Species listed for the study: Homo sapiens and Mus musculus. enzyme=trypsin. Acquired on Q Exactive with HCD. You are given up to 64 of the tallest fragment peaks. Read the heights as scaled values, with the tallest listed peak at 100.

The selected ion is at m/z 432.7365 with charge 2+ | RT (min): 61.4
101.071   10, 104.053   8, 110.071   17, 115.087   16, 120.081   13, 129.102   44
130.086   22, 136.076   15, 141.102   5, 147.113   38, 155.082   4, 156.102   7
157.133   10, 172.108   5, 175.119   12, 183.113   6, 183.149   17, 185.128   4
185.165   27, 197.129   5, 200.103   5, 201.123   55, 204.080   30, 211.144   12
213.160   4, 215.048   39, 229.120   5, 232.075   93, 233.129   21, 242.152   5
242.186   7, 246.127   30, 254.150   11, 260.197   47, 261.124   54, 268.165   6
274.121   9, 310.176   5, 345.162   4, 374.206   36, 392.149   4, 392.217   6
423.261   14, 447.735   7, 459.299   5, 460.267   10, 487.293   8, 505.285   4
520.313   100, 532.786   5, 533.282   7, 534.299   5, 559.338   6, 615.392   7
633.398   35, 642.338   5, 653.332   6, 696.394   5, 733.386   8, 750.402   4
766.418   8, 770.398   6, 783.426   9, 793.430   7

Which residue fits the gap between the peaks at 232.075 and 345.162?
A difference of 113.087 is observed; it matches leucine or isoleucine (L/I), residue mass 113.084.

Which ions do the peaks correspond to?
m/z 147.113: y(1)
m/z 260.197: y(2)
m/z 423.261: y(3)
m/z 520.313: y(4)
m/z 633.398: y(5)
m/z 793.430: y(6)
m/z 232.075: b(2)
m/z 345.162: b(3)
m/z 129.102: y(1)-H2O
m/z 130.086: y(1)-NH3
m/z 242.186: y(2)-H2O
m/z 204.080: a(2)
m/z 374.206: internal IPY
m/z 487.293: internal IPYL
m/z 136.076: immonium Y

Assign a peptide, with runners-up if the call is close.
AC(+57.02)IPYLK 0.99

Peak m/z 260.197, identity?
The signal at m/z 260.197 corresponds to y(2), namely the last 2 residues (LK), charge 1+.